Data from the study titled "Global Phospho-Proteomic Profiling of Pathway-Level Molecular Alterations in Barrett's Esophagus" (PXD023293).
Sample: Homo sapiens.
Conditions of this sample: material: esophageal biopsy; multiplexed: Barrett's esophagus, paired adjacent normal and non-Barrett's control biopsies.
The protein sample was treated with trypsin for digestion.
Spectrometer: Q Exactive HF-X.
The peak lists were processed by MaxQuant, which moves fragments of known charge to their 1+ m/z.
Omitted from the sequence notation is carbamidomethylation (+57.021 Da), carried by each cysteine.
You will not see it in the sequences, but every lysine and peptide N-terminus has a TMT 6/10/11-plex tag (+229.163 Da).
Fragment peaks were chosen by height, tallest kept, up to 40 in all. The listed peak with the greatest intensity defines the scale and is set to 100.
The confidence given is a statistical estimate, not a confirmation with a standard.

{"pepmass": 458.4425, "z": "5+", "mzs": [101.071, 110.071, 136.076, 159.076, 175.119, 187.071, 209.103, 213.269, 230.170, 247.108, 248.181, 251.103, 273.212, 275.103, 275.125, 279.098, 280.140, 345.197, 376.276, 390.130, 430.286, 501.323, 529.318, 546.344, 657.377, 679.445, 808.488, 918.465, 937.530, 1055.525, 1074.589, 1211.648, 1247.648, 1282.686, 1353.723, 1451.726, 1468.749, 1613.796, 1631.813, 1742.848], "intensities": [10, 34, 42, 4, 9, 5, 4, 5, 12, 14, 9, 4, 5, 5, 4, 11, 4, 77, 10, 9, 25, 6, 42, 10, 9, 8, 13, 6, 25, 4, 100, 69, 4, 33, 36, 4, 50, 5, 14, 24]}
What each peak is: [(1074.589, "y6"), (345.197, "b1"), (1211.648, "y7"), (1468.749, "y10"), (529.318, "b3"), (136.076, "immonium Y"), (1353.723, "y9"), (110.071, "immonium H"), (1282.686, "y8"), (937.530, "y5"), (430.286, "a2"), (1742.848, "y12-NH3"), (1631.813, "y11"), (808.488, "y4"), (230.170, "tag ion"), (279.098, "int. YD"), (101.071, "immonium Q"), (657.377, "b4"), (175.119, "y1"), (679.445, "y3"), (501.323, "a3"), (187.071, "int. DA"), (1613.796, "y11-H2O"), (1451.726, "y10-NH3"), (209.103, "int. AH"), (159.076, "int. DA-CO"), (280.140, "int. AAH"), (275.125, "int. HH"), (251.103, "int. YD-CO")]
Match: DLAQYDAAHHEEFKR (0.99)
Modifications: only the fixed ones
Monoisotopic mass: 2287.1751 Da
Precursor mass error: +0.4 ppm
Bonds covered: 12 of 14